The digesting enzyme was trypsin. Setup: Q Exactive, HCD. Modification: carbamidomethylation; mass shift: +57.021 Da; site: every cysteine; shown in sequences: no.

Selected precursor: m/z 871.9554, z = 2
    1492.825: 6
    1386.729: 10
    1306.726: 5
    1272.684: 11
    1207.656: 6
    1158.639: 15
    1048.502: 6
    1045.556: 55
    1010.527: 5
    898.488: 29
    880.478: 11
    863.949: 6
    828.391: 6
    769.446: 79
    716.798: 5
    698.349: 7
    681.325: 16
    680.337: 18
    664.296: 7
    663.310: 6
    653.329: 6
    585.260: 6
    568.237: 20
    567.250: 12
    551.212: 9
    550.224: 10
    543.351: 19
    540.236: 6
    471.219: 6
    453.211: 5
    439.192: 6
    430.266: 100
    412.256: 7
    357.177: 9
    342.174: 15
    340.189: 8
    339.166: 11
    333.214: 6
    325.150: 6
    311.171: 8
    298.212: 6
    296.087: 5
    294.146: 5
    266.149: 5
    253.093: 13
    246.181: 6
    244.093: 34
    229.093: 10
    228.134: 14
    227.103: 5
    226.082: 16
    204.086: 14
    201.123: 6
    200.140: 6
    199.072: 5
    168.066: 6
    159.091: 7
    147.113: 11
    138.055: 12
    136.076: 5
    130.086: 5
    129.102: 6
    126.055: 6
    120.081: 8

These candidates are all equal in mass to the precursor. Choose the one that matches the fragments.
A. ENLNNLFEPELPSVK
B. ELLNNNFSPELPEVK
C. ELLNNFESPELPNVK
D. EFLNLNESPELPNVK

Chosen: A (ENLNNLFEPELPSVK). Looking at matched b and y ions, we get 16 for A, 5 for B, 2 for C and 2 for D.

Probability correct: 99%
Ions assigned:
120.081 immonium F
129.102 y1-H2O
130.086 y1-NH3
147.113 y1
200.140 NL-CO internal
226.082 b2-H2O
227.103 EP internal
228.134 NL internal
229.093 NN internal
244.093 b2
246.181 y2
333.214 y3
339.166 b3-H2O
340.189 PEL internal
342.174 NLN internal
357.177 b3
412.256 y4-H2O
430.266 y4
453.211 b4-H2O
471.219 b4
543.351 y5
567.250 b5-H2O
568.237 b5-NH3
585.260 b5
680.337 b6-H2O
681.325 b6-NH3
698.349 b6
769.446 y7
828.391 b7-NH3
880.478 y8-H2O
898.488 y8
1045.556 y9
1158.639 y10
1272.684 y11
1386.729 y12